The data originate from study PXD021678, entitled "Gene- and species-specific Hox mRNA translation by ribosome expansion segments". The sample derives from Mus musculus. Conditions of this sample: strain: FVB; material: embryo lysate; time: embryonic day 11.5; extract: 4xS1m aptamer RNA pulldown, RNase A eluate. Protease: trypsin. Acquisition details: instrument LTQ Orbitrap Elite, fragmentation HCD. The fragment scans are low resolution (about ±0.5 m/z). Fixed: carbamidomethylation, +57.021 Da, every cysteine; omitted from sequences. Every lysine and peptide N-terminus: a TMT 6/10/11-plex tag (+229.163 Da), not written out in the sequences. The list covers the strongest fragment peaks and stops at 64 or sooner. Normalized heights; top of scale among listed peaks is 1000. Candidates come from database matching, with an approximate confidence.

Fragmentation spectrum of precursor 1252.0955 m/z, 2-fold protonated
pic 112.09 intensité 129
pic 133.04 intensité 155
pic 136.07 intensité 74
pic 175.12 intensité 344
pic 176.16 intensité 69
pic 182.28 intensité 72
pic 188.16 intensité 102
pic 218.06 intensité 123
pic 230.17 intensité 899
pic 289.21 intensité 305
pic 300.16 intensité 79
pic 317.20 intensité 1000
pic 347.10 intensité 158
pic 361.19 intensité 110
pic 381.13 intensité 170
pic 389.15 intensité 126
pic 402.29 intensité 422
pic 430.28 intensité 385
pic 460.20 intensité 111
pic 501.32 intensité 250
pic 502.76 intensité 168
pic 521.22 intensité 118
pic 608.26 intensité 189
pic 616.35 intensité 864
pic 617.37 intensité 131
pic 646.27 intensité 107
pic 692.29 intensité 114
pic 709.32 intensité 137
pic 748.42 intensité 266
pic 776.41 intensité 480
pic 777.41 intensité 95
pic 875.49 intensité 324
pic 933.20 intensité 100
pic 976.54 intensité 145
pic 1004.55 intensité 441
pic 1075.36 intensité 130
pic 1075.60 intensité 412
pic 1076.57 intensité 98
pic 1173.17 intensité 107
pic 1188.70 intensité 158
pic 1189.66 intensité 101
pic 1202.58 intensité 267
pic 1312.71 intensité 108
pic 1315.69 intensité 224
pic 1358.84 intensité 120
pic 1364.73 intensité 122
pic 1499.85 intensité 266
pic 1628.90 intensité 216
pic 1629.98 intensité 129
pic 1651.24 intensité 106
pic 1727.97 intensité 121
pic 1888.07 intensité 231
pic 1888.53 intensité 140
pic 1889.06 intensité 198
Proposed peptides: {"SIADCVEALLGCYLTSCGER": "high"}
Modified residues: only the fixed ones
Formula: C101[13C]4H172N27[15N]O36S3
Monoisotopic mass: 2502.1756 Da
Explained intensity: 71%
Backbone bonds with an ion: 16 of 19
Protein: Endoribonuclease Dicer (Dicer1, Q8R418)
Residues: 1554-1573
Order not shown by the fragments: C12-L14, G18-E19
Ions assigned:
Imm-Y 136.07
y1 175.12
a1 289.21
b1 317.20
y3 361.19
a2 402.29
b2 430.28
b3 501.32
y4 521.22
y5 608.26
b4 616.35
b4 isotope 617.37
y6-NH3 692.29
y6 709.32
a5 748.42
b5 776.41
b5 isotope 777.41
b6 875.49
a7 976.54
b7 1004.55
b8 1075.60
b8 isotope 1076.57
b9 1188.70
b9 isotope 1189.66
y10 1202.58
y11 1315.69
b11 1358.84
y13 1499.85
y14 1628.90
y14 isotope 1629.98
y15 1727.97
y16 1888.07